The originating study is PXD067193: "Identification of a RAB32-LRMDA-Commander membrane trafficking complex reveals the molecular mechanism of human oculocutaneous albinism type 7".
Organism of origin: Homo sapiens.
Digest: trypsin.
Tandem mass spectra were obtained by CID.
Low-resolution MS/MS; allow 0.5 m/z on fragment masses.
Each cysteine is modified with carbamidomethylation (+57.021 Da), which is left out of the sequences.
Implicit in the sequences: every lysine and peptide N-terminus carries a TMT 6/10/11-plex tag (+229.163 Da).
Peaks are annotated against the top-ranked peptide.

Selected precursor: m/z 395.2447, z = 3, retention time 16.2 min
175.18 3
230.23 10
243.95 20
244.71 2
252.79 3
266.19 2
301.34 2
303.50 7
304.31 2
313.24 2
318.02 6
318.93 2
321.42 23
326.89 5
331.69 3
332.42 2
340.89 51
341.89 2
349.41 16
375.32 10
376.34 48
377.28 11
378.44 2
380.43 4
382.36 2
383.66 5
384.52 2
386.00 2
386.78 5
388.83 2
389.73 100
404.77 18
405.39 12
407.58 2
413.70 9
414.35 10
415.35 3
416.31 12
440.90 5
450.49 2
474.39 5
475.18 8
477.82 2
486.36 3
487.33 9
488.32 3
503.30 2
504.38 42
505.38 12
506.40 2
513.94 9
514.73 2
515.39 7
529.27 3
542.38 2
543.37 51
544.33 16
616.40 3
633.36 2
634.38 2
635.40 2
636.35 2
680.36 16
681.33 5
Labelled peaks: 376.34 = y(1) +K | 504.38 = y(3) +AG | 321.42 = y(4)²⁺ +H | 301.34 = b(1) +A | 414.35 = b(2) +L | 543.37 = b(3) +Q[Deamidated] | 680.36 = b(4) +H | 340.89 = b(4)²⁺ | 404.77 = b(6)²⁺ +AG | 416.31 = y(2)-NH3 | 486.36 = y(3)-H2O | 487.33 = y(3)-NH3 | 515.39 = a(3) | 377.28 = y(1) isotope | 488.32 = y(3)-NH3 isotope | 505.38 = y(3) isotope | 544.33 = b(3) isotope | 681.33 = b(4) isotope
ID: ALQ[Deamidated]HAGK
Est. probability: 95%
Close rivals: none
Precursor mass error: -0.3 ppm; Explained intensity: 53%; Backbone bonds with an ion: 5 of 6; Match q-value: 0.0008; Species: Homo sapiens; Residues whose order the peaks leave open: A5-G6